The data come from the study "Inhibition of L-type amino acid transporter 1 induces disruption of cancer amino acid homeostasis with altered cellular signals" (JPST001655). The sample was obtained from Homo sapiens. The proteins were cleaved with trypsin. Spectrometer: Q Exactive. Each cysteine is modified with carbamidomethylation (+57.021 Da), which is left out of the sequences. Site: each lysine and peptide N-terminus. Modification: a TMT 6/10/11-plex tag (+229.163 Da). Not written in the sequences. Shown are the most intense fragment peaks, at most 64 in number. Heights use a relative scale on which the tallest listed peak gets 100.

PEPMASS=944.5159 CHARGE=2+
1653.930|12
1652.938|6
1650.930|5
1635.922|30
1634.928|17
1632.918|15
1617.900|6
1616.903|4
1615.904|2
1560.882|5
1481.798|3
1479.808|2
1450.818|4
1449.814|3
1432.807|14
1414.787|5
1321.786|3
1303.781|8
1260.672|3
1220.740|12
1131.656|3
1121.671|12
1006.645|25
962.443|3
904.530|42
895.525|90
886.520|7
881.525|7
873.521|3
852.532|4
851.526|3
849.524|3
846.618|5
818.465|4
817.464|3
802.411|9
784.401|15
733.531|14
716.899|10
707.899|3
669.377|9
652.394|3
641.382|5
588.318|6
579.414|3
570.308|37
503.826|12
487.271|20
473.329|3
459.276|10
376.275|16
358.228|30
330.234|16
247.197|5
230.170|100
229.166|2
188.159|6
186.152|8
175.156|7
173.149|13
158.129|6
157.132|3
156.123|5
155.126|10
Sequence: QET(ph)VDCLKK - firm
Mods: phosphorylation on T3; Chemical formula: C70[13C]12H142N16[15N]3O26PS; Calculated monoisotopic mass: 1887.0145 Da; Mass error: +1.4 ppm; Measured neutral mass: 1887.017 Da; Order taken from the database: none
Peaks accounted for: 230.170 is tag ion | 330.234 is a1 | 358.228 is b1 | 376.275 is y1 | 459.276 is a2 | 487.271 is b2 | 503.826 is y4++ | 570.308 is b3-H3PO4 | 652.394 is y7-H3PO4++ | 669.377 is b4-H3PO4 | 733.531 is y2 | 784.401 is b5-H3PO4 | 846.618 is y3 | 895.525 is p-H3PO4++ | 1006.645 is y4 | 1121.671 is y5 | 1220.740 is y6 | 1303.781 is y7-H3PO4 | 1432.807 is y8-H3PO4